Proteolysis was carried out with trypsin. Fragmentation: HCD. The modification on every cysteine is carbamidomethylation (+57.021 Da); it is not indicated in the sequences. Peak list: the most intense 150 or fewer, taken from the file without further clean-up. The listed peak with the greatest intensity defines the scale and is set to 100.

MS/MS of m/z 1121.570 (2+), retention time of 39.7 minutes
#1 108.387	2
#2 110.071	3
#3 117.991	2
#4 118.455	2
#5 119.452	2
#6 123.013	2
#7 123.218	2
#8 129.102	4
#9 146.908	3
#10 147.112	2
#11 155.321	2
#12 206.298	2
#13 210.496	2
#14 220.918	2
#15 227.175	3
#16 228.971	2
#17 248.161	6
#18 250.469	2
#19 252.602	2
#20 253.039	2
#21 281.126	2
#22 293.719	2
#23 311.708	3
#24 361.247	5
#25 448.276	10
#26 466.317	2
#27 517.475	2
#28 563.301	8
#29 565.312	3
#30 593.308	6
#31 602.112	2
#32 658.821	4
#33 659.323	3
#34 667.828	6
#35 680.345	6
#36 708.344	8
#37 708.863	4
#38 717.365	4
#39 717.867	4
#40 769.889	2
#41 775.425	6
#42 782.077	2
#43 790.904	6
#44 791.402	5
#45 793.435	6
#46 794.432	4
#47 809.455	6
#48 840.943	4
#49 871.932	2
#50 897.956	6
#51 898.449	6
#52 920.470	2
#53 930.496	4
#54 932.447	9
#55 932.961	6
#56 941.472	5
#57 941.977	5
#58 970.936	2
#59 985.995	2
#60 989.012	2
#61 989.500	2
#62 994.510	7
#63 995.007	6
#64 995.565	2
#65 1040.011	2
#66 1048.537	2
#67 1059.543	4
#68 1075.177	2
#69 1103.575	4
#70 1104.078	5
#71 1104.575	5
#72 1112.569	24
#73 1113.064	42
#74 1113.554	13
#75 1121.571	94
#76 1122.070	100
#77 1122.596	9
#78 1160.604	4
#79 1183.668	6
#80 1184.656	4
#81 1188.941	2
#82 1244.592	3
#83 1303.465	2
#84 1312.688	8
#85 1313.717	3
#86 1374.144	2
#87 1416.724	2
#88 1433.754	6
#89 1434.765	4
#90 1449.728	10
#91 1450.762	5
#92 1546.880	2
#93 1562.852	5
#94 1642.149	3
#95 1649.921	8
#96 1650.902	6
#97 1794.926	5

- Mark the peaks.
  y1	147.112
y2	248.161
y3	361.247
y4	448.276
y5	563.301
y7	809.455
y9	995.565
y12	1312.688
y13	1449.728
y14	1562.852
y18^2	994.510
b5	593.308
b6	680.345
b7	793.435
b8	930.496
b9	1059.543
b10	1160.604
b12^2	667.828
b13^2	717.365
b14^2	790.904
b16^2	897.956
b17^2	941.472
b19^2	1048.537
y18-17^2	985.995
b7-18	775.425
b12-18^2	658.821
b13-18^2	708.344
b13-17^2	708.863
b17-18^2	932.447
b17-17^2	932.961
b18-18^2	989.012
b18-17^2	989.500
b19-17^2	1040.011
a2	227.175
precursor-18^2	1112.569
precursor-17^2	1113.064
imm(H)	110.071
b12-18^2 M+1	659.323
b13^2 M+1	717.867
b14^2 M+1	791.402
b7 M+1	794.432
b17^2 M+1	941.977
y18^2 M+1	995.007

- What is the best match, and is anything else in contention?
  [Acetyl]-LVSNHSLHETSSVFVDSLTK (confident)

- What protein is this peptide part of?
  Filamin-A (FLNA, P21333), residues 2521 to 2540.

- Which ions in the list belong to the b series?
  b5, b6, b7, b8, b9, b10, b12, b13, b14, b16, b17 and b19.

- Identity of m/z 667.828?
  The signal at m/z 667.828 is annotated b12^2: the first 12 residues (LVSNHSLHETSS), charge 2+.

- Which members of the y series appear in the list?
  y1, y2, y3, y4, y5, y7, y9, y12, y13, y14 and y18.